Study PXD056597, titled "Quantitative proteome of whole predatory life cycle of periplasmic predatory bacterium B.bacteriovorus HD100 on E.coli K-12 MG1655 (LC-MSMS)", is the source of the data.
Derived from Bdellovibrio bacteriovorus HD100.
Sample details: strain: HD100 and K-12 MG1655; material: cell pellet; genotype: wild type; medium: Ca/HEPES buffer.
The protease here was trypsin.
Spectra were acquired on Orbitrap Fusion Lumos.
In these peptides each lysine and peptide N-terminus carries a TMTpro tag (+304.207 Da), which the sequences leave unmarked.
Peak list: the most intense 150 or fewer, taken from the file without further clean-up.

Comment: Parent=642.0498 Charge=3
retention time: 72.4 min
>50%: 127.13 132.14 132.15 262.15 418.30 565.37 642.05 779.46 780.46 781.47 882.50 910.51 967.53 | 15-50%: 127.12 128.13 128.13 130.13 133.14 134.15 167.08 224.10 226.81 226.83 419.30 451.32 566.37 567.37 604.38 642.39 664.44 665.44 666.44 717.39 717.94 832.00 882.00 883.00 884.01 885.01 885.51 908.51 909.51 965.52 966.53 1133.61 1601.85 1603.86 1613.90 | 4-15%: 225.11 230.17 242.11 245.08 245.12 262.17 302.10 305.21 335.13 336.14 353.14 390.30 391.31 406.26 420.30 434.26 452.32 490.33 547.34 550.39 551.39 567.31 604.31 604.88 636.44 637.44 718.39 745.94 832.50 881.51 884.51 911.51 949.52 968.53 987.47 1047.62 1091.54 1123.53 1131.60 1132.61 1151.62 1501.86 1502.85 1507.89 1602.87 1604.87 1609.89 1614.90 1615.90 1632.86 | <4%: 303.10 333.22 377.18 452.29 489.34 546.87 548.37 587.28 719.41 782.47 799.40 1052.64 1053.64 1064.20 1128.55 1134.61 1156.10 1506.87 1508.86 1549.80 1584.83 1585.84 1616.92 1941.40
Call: ELKLDLNLDSR - firm
Mods: only the fixed ones
Precursor error: -0.5 ppm
Matched intensity: 33%
Bond coverage: 9 of 10
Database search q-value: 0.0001
Protein: Flagellar hook protein FlgE (flgE, Q6MHY9)
Position in protein: 159-169
Species: Bdellovibrio bacteriovorus
Observed mass: 1923.128 Da
Interpreted peaks: parent^3+ = 642.05; y2 = 262.15; tag reporter = 132.14; tag reporter = 127.13; tag reporter = 132.15; tag reporter = 128.13; tag reporter = 128.13; tag reporter = 130.13; tag reporter = 133.14; tag reporter = 134.15; tag reporter = 127.12; b9^2+ = 832.00; y6 = 717.39; b5^2+ = 604.38; b7^2+ = 717.94; b3^2+ = 490.33; intact tag = 305.21; b9^2+ isotope = 832.50; b1 = 434.26; a1 = 406.26; b5^2+ isotope = 604.88; y6 isotope = 718.39; y10^2+ = 745.94; b2 = 547.34; y2-NH3 = 245.12; y5 = 604.31; b4^2+ = 546.87; y3 = 377.18; y5-NH3 = 587.28